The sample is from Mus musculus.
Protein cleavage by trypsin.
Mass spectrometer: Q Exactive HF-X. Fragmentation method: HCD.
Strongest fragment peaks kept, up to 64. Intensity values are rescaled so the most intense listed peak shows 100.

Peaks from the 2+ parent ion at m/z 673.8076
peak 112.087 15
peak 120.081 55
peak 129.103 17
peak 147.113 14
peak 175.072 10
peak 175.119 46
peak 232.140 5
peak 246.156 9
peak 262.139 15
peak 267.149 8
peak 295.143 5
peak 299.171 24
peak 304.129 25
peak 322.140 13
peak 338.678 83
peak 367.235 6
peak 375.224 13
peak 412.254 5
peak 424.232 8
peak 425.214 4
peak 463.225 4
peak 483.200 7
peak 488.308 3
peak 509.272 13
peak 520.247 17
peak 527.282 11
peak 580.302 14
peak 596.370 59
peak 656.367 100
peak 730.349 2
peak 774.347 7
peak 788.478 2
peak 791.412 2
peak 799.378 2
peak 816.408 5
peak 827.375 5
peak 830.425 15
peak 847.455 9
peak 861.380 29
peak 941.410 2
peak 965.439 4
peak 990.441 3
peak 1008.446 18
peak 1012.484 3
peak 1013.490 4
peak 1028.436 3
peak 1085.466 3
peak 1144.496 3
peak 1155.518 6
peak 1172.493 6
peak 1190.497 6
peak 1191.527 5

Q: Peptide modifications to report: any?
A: The answer is no.

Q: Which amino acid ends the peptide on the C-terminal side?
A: Arginine (R)

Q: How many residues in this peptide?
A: The peptide is 13 residues long.

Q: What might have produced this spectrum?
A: SSFFSDRGGSGSR
Conf.: 99%

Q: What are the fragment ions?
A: 112.09 imm(R-NH3), 120.08 imm(F), 175.07 b2, 175.12 y1, 267.15 int(FF-CO), 295.14 int(FF), 304.13 b3-H2O, 322.14 b3, 338.68 y7++, 463.23 y5, 520.25 y6, 774.35 y8-NH3, 799.38 a7, 827.38 b7, 861.38 y9-NH3, 941.41 b9, 1008.45 y10-NH3, 1028.44 b10, 1085.47 b11, 1144.50 a12, 1155.52 y11-NH3, 1172.49 b12

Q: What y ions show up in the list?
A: y1, y5, y6 and y7.